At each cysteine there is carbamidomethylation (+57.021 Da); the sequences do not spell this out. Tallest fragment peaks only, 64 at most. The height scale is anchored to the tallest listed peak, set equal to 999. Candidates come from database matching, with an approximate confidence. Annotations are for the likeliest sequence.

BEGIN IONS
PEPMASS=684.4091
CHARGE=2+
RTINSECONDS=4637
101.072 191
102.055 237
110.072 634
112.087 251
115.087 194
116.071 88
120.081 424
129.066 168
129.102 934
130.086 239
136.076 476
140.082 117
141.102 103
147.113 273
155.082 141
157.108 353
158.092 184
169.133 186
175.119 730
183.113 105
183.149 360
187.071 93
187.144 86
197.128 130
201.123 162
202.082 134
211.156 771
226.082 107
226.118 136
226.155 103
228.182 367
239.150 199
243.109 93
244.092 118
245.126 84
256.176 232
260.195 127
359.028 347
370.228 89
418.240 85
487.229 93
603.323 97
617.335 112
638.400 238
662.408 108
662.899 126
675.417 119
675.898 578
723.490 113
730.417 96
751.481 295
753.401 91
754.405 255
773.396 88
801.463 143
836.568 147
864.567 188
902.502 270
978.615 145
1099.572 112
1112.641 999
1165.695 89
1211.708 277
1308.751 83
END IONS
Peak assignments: 175.12 is y1+ +R; 617.34 is y5+; 730.42 is y6+ +L; 801.46 is y7+ +A; 902.50 is y8+ +T; 1112.64 is y10+ +PL; 1211.71 is y11+ +V; 256.18 is b2+ +RV; 638.40 is b6+; 751.48 is b7+ +L; 864.57 is b8+ +L; 978.62 is b9+ +N; 157.11 is y1-H2O+; 158.09 is y1-NH3+; 245.13 is y2-NH3+; 487.23 is y4-NH3+; 239.15 is b2-NH3+; 228.18 is a2+; 723.49 is a7+; 836.57 is a8+; 675.90 is precursor-NH3++; 101.07 is immonium Q; 112.09 is immonium R-NH3
Peptide candidates:
1) RVPLTALLNQSR, probability 99%
Elemental formula: C59H106N20O17 | Monoisotopic mass: 1366.8045 Da | Bond coverage: 9 of 11 | Source protein: TRIO and F-actin-binding protein (TRIOBP, Q9H2D6) | Location: 2043-2054

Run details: Sample: Homo sapiens. Sample conditions: material: fibroblast cells; treatment: interleukin 1-beta; extract: nuclear protein fraction; method: data-dependent LC-MS/MS, Q Exactive, label-free. Proteins were digested with trypsin. Frag. method: HCD.